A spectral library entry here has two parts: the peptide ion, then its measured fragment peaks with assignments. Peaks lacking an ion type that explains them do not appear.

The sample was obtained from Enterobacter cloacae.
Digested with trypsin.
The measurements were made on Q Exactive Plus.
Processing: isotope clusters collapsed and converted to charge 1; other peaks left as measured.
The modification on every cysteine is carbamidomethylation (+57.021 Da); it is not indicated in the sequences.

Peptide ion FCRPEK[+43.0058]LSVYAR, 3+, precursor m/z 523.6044
120.081 = 1.000 <immonium F>
136.076 = 0.134 <immonium Y>
175.120 = 0.268 <y1>
183.114 = 0.038 <int(LS-H2O)>
201.124 = 0.062 <int(LS)>
246.157 = 0.045 <y2>
392.195 = 0.063 <y3-NH3>
409.221 = 0.371 <y3>
464.214 = 0.053 <b3>
508.289 = 0.261 <y4>
595.322 = 0.907 <y5>
622.844 = 0.061 <y10-NH3++>
690.308 = 0.124 <b5>
708.403 = 0.111 <y6>
844.377 = 0.368 <b6-NH3>
861.406 = 0.223 <b6>
957.463 = 0.045 <b7-NH3>
1261.708 = 0.110 <y10>
1404.709 = 0.308 <y11-NH3>
1421.735 = 0.184 <y11>
P(correct): 0.90

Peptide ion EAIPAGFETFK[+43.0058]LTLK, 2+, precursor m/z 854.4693
120.081 = 0.247 <immonium F>
129.103 = 0.170 <y1-H2O>
130.087 = 0.052 <y1-NH3>
141.103 = 0.233 <int(PA-CO)>
147.113 = 0.138 <y1>
169.098 = 0.222 <int(PA)>
173.093 = 0.156 <a2>
183.077 = 0.133 <b2-H2O>
197.129 = 0.094 <int(LT-H2O)>
201.088 = 0.581 <b2>
215.139 = 0.040 <int(LT)>
226.119 = 0.181 <int(PAG)>
260.197 = 0.069 <y2>
314.173 = 0.078 <b3>
361.246 = 0.089 <y3>
373.189 = 0.084 <int(PAGF)>
474.330 = 0.062 <y4>
502.232 = 0.116 <int(PAGFE)>
603.279 = 0.048 <int(PAGFET)>
645.433 = 0.064 <y5>
792.501 = 0.065 <y6>
893.553 = 0.145 <y7>
1022.593 = 0.186 <y8>
1169.656 = 0.057 <y9>
1209.657 = 0.090 <y10-NH3>
1226.682 = 0.259 <y10>
1297.718 = 0.141 <y11>
1377.748 = 0.386 <y12-NH3>
1394.773 = 1.000 <y12>
P(correct): 0.90

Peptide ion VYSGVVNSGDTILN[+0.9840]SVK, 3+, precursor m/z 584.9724
129.103 = 0.452 <y1-H2O>
130.086 = 0.095 <y1-NH3>
136.076 = 1.000 <immonium Y>
147.113 = 0.256 <y1>
226.118 = 0.091 <int(SGV-H2O)>
235.144 = 0.466 <a2>
244.130 = 0.156 <int(SGV)>
263.140 = 0.154 <b2>
333.215 = 0.253 <y3>
343.199 = 0.096 <int(SGVV)>
370.211 = 0.209 <int(GVVN)>
407.195 = 0.097 <b4>
448.243 = 0.366 <y4>
506.266 = 0.146 <b5>
561.326 = 0.807 <y5>
674.409 = 0.206 <y6>
719.363 = 0.097 <b7>
775.457 = 0.111 <y7>
890.475 = 0.253 <y8>
947.509 = 0.103 <y9>
1034.536 = 0.096 <y10>
P(correct): 0.99